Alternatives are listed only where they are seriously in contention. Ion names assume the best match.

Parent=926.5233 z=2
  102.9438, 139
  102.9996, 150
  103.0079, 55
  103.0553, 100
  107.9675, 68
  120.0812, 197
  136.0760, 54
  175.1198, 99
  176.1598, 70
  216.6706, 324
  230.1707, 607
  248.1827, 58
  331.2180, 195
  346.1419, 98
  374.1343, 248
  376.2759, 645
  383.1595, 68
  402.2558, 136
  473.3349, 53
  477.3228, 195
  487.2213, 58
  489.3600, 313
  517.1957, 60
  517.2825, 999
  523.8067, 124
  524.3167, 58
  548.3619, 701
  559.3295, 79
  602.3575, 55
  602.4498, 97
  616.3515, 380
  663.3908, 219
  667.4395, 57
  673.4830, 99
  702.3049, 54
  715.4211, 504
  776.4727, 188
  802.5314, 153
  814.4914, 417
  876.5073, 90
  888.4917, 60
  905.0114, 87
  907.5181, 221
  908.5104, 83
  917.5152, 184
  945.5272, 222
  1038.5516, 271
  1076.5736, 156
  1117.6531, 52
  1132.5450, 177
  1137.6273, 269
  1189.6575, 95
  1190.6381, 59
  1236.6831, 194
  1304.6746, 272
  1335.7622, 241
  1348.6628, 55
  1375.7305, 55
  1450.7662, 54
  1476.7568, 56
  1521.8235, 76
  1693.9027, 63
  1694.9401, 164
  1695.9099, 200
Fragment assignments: 376.2759 -> y1, 477.3228 -> y2, 548.3619 -> y3, 663.3908 -> y4, 776.4727 -> y5, 907.5181 -> y6, 1038.5516 -> y7, 1137.6273 -> y8, 1236.6831 -> y9, 1335.7622 -> y10, 1450.7662 -> y11, 1521.8235 -> y12, 331.2180 -> b1, 402.2558 -> b2, 517.2825 -> b3, 616.3515 -> b4, 715.4211 -> b5, 814.4914 -> b6, 945.5272 -> b7, 1076.5736 -> b8, 1189.6575 -> b9, 1304.6746 -> b10, 1375.7305 -> b11, 1476.7568 -> b12, 917.5152 -> precursor-H2O 2+, 230.1707 -> tag ion
Ranked matches:
1) [+229.1629]-TADVVVMMLDATK[+229.1629] (99%)
Theoretical neutral mass: 1851.0251 Da; Explained intensity: 65%; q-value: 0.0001; Organism: Rattus norvegicus; Order not fixed by the main ion series: none

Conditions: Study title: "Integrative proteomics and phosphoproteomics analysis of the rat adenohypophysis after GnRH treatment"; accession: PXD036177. The sample originates from Rattus norvegicus. Experimental condition: material: adenohypophysis; multiplexed conditions: negative control and GnRH (gonadorelin) treated. Proteins were subjected to digestion with trypsin. Spectra were acquired by HCD fragmentation; the instrument was Q Exactive HF.